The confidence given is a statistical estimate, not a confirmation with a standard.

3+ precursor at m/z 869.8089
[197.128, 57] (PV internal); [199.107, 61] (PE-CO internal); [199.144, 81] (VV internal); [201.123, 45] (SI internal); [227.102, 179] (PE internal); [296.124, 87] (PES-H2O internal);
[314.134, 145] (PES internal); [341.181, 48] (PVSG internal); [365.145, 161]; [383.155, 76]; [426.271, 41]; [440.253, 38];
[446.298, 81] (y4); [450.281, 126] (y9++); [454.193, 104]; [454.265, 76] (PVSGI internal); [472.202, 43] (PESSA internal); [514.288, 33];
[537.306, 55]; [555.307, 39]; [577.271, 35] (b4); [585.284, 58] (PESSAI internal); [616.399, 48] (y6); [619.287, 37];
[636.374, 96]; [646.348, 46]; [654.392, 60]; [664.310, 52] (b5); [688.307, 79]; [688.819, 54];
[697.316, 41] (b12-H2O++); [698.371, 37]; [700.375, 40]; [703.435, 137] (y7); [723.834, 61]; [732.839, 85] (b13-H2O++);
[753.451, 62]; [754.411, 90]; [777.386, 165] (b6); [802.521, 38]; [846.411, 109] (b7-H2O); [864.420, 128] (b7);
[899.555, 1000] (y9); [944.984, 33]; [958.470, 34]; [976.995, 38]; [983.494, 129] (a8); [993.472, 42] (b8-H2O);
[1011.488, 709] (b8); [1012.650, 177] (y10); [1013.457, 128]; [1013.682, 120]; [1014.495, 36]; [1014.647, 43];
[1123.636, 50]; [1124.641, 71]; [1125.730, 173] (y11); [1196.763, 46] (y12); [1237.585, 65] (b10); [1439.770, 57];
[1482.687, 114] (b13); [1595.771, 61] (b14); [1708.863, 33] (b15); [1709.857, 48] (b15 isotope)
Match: REQYSISFPESSAIIPVSGITVVK, probability 99%
Taxon: Homo sapiens; Neutral mass: 2606.405 Da; Order not shown by the fragments: R1-Y4, P9-E10, P16-V17, G19-I20, T21-K24

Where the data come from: This sample is of Homo sapiens origin. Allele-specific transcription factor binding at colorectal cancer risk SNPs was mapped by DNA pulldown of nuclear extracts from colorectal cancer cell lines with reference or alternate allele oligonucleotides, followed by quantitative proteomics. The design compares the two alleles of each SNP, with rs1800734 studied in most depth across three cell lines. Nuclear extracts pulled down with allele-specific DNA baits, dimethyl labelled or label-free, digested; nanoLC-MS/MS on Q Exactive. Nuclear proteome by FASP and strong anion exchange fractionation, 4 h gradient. The sample: strain: SNU175. Enzyme: trypsin. Peptides were fragmented with HCD.